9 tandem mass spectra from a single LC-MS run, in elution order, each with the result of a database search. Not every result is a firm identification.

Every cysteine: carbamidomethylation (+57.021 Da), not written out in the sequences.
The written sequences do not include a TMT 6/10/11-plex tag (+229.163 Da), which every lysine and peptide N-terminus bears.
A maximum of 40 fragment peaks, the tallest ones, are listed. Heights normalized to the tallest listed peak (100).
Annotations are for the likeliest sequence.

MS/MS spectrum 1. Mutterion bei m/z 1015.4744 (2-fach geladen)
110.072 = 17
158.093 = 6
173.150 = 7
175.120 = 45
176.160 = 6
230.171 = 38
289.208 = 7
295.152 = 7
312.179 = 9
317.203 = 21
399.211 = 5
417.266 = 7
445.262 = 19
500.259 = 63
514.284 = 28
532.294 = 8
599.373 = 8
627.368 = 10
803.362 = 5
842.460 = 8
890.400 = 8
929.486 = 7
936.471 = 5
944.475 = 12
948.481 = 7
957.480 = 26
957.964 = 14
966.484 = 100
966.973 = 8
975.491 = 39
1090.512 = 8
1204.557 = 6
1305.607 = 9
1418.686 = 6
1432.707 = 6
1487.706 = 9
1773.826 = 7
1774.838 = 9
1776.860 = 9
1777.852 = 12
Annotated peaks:
110.072: imm(H)
158.093: y1-17
175.120: y1
230.171: intact tag
289.208: a1
295.152: y2-17
312.179: y2
317.203: b1
399.211: y3
417.266: a2
445.262: b2
500.259: y4
514.284: b3-98
627.368: b4-98
803.362: y7
842.460: b6-98
890.400: y8
929.486: b7-98
966.484: precursor-98(2+)
1090.512: y10
1204.557: y11
1305.607: y12
1418.686: y13
1432.707: b12-98
1487.706: y14-98
Sequences that fit:
1) SQS[Phospho]LTNSLSTSDTSHR (prob. 0.98)
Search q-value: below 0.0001
Taxon: Mus musculus
Neutral mass: 2028.934 Da
Stretches of unproven order: S7-L8, T10-D12

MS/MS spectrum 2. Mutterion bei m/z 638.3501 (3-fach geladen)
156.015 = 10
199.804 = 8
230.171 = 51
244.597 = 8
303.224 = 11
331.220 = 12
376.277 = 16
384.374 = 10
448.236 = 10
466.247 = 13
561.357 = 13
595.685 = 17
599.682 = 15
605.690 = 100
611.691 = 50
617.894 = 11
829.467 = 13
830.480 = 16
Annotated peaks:
230.171: intact tag
303.224: a1
331.220: b1
376.277: y1
561.357: y3
605.690: precursor-98(3+)
829.467: b6
830.480: y6-98
Sequences that fit:
1) TPLSNSRS[Phospho]SLNAK (prob. 0.30)
2) TPLSNSRSS[Phospho]LNAK (prob. 0.20)
3) TPLS[Phospho]NSRSSLNAK (prob. 0.20)
4) TPLSNS[Phospho]RSSLNAK (prob. 0.15)
Same sequence; the site is what is uncertain.
Taxon: Mus musculus
Neutral mass: 1912.028 Da

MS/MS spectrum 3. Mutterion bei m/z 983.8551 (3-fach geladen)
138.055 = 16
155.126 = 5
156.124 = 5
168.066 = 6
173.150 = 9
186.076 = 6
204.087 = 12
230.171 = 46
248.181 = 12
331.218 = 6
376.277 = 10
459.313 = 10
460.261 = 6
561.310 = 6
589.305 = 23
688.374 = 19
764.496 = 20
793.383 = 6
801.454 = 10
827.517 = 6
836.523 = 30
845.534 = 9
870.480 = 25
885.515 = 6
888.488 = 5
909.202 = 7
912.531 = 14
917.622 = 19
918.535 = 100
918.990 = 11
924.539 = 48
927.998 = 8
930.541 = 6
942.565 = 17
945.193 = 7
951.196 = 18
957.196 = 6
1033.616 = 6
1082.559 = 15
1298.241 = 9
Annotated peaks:
230.171: intact tag
331.218: b1
376.277: y1
459.313: y4(2+)
460.261: b2
561.310: a3
589.305: b3
688.374: b4
764.496: y8-98(2+)
801.454: b5
836.523: y10-98(2+)
870.480: b6-98
885.515: y10(2+)
917.622: y4
942.565: y12-98(2+)
951.196: precursor-98(3+)
1082.559: b8-98
Sequences that fit:
1) TEEVLS[Phospho]PDGSPSKS[Phospho]PSKK (prob. 0.80)
2) TEEVLS[Phospho]PDGSPS[Phospho]KSPSKK (prob. 0.15)
Same sequence; the site is what is uncertain.
Taxon: Mus musculus
Neutral mass: 2948.543 Da

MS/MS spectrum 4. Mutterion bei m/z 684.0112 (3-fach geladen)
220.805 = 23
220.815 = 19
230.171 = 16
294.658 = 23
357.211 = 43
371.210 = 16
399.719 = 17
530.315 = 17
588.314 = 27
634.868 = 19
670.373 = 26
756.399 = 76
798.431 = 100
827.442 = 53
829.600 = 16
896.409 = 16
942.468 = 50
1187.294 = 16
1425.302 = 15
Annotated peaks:
230.171: intact tag
294.658: y6(2+)
530.315: b3
588.314: y6
670.373: b5-98
756.399: y8
798.431: b7-98
827.442: y9
896.409: b7
942.468: y10
Sequences that fit:
1) QTAAS[Phospho]AGLVDAPAPSAASR (prob. 0.85)
2) anything else (prob. 0.15)
Taxon: Mus musculus
Neutral mass: 2049.012 Da
Stretches of unproven order: Q1-A3, A4-G7, L8-V9, P12-A13, P14-R19

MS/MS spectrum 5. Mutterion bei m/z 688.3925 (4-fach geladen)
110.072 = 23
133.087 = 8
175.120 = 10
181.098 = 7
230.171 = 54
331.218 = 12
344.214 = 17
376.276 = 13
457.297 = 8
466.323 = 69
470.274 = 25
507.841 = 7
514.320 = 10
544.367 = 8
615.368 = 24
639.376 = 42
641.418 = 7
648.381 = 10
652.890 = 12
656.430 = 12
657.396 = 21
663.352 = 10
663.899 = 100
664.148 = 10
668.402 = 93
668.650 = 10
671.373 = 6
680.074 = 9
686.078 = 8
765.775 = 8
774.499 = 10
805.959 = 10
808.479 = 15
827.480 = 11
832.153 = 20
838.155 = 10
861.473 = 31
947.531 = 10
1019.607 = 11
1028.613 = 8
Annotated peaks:
230.171: intact tag
344.214: b1
376.276: y1
457.297: b2
466.323: y4(2+)
507.841: y5-98(2+)
514.320: b3
615.368: b4
648.381: y7-17(2+)
656.430: y8-98(2+)
663.899: precursor-98(4+)
664.148: precursor-98(4+) iso1
671.373: b11(2+)
861.473: b15-98(2+)
1019.607: y15-98(2+)
Sequences that fit:
1) NLGTPTSSTPRPSIT[Phospho]PTKK (prob. 0.85)
2) anything else (prob. 0.15)
Neutral mass: 2749.541 Da
Stretches of unproven order: P5-R11, P12-T15, P16-K18

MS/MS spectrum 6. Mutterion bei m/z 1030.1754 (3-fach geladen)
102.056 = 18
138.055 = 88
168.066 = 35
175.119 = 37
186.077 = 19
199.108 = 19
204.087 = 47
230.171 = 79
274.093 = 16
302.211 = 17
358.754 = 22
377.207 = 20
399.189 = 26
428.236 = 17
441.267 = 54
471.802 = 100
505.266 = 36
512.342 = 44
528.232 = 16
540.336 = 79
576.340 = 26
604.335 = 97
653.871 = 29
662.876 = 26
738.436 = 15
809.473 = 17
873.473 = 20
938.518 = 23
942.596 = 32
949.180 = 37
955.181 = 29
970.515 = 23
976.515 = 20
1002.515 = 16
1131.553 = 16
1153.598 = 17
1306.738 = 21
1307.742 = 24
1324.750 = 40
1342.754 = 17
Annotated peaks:
102.056: imm(E)
175.119: y1
230.171: intact tag
302.211: y3(2+)
358.754: y4(2+)
377.207: b1
399.189: int. PTAE
441.267: b2-64
471.802: y6(2+)
505.266: b2
528.232: int. PTAEE
540.336: b3-64
576.340: a3
604.335: b3
662.876: y10-98(2+)
738.436: b5-64
809.473: b6-64
873.473: b6
938.518: b7-64
942.596: y6
1002.515: b7
1131.553: b8
1324.750: y10-98
Sequences that fit:
1) M[Oxidation]QVPTAEEM[Oxidation]SSLTPESS[Phospho]PELAKR (prob. 0.80)
2) M[Oxidation]QVPTAEEM[Oxidation]SSLTPES[Phospho]SPELAKR (prob. 0.15)
Same sequence; the site is what is uncertain.
Taxon: Mus musculus
Neutral mass: 3087.504 Da

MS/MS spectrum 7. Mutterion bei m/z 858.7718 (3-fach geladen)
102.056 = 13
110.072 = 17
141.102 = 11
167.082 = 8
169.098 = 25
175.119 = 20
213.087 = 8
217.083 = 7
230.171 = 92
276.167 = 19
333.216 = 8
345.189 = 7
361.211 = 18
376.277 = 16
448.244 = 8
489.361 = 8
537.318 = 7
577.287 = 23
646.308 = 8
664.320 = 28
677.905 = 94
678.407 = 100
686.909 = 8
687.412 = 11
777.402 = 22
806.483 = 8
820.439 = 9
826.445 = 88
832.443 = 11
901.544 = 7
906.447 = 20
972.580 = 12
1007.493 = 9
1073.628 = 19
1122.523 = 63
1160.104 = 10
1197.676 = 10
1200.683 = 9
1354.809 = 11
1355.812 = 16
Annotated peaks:
102.056: imm(E)
141.102: int. PA-28
169.098: int. PA
175.119: y1
213.087: int. DP
217.083: int. SE
230.171: intact tag
276.167: y2
333.216: a1
345.189: y3-98
361.211: b1
448.244: b2
537.318: y8-98(2+)
577.287: b3
646.308: b4-18
664.320: b4
677.905: y11-98(2+)
678.407: y11-98(2+) iso1
777.402: b5
901.544: y6-98
906.447: b6
972.580: y7-98
1007.493: b7
1073.628: y8-98
1122.523: b8
1354.809: y11-98
1355.812: y11-98 iso1
Sequences that fit:
1) MSESLETDPAITAAKQS[Phospho]TR (prob. 0.95)
2) MSESLETDPAITAAKQST[Phospho]R (prob. 0.05)
Same sequence; the site is what is uncertain.
Taxon: Mus musculus
Neutral mass: 2573.294 Da
Stretches of unproven order: P9-S17

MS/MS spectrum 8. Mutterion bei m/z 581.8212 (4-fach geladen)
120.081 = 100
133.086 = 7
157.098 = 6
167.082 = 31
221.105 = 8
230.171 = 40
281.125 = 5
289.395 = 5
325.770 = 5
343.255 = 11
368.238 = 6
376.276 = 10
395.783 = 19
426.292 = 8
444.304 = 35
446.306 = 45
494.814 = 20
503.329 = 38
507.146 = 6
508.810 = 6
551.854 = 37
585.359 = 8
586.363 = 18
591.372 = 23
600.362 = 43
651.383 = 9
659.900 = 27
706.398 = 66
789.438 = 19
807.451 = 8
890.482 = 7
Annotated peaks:
120.081: imm(F)
230.171: intact tag
343.255: b1
368.238: y6(3+)
376.276: y1
395.783: y3(2+)
426.292: b2-18
444.304: b2
446.306: y4(2+)
494.814: y5-17(2+)
503.329: y5(2+)
551.854: y6(2+)
586.363: y7-98(2+)
591.372: b3
659.900: y8-98(2+)
706.398: b4
789.438: b5-18
807.451: b5
890.482: b6-18
Sequences that fit:
1) LTFDTTFS[Phospho]PNTGKK (prob. 0.99)
Taxon: Mus musculus
Neutral mass: 2323.256 Da
Stretches of unproven order: T6-S8, G12-K13

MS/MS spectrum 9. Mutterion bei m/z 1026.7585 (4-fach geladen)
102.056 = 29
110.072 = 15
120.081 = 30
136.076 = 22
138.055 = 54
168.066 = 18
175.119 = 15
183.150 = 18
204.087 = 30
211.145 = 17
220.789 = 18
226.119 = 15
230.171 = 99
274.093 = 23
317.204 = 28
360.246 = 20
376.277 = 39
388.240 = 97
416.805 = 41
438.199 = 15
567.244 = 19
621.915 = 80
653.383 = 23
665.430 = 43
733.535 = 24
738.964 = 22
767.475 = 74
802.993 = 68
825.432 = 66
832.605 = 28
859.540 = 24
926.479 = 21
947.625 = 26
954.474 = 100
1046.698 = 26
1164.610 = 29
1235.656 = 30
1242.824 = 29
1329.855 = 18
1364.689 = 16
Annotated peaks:
102.056: imm(E)
120.081: imm(F)
183.150: int. PL-28
211.145: int. PL
226.119: int. PAG
230.171: intact tag
317.204: b1
360.246: a2
376.277: y1
388.240: b2
416.805: y3(2+)
438.199: int. PPAGD
567.244: int. PPAGDE
621.915: y7(2+)
653.383: b5
665.430: y8(2+)
733.535: y2
738.964: y9(2+)
767.475: y10(2+)
802.993: y11(2+)
825.432: b7
832.605: y3
859.540: y12(2+)
926.479: a8
947.625: y4
954.474: b8
1046.698: y5
1164.610: b10
1235.656: b11
1242.824: y7
1329.855: y8
1364.689: b12
Sequences that fit:
1) SAPPAGDEPLAETES[Phospho]ES[Phospho]EAELAGFSPVVDVKK (prob. 0.55)
2) SAPPAGDEPLAET[Phospho]ES[Phospho]ESEAELAGFSPVVDVKK (prob. 0.20)
3) SAPPAGDEPLAET[Phospho]ESES[Phospho]EAELAGFSPVVDVKK (prob. 0.20)
Same sequence; the site is what is uncertain.
Taxon: Mus musculus
Neutral mass: 4103.005 Da

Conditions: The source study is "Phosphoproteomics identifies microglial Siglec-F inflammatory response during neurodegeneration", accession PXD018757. Sample species: Mus musculus. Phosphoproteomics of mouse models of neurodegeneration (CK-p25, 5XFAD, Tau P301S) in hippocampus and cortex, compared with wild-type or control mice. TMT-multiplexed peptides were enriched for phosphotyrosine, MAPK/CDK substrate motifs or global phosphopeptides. Digestion: trypsin. Peptides were fragmented with HCD.